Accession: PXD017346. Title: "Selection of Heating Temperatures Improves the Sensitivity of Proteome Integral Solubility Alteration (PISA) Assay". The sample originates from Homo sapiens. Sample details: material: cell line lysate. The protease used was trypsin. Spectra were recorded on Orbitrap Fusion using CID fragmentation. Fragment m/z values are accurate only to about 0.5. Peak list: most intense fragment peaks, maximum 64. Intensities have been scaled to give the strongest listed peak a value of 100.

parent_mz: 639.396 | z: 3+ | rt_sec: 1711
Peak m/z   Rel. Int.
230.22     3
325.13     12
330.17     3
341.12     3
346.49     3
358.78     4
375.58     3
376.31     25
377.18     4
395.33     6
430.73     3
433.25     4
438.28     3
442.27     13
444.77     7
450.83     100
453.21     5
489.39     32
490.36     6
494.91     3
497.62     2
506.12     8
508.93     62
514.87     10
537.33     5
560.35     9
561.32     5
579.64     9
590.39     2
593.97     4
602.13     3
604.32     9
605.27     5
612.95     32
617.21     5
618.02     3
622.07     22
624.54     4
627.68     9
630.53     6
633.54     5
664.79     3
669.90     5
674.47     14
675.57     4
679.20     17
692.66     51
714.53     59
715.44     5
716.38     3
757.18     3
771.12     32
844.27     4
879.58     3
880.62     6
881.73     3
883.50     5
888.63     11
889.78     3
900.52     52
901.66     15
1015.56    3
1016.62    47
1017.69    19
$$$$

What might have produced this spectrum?
[TMT6plex]-HLVLPVQPENALK[TMT6plex] [0.99]

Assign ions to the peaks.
[(450.83, "y6++"), (508.93, "b7++"), (714.53, "b11++"), (900.52, "y6"), (692.66, "b4"), (1016.62, "b7"), (489.39, "y2"), (612.95, "y9++"), (771.12, "b12++"), (376.31, "y1"), (622.07, "b9++"), (1017.69, "b7 13C"), (679.20, "b10++"), (901.66, "y6 13C"), (674.47, "y4"), (888.63, "b6"), (514.87, "y7++"), (560.35, "y3"), (395.33, "b5++"), (490.36, "y2 13C"), (883.50, "y6-NH3"), (377.18, "y1 13C"), (675.57, "y4 13C"), (889.78, "b6 13C")]

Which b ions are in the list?
b4, b5, b6, b7, b9, b10, b11 and b12.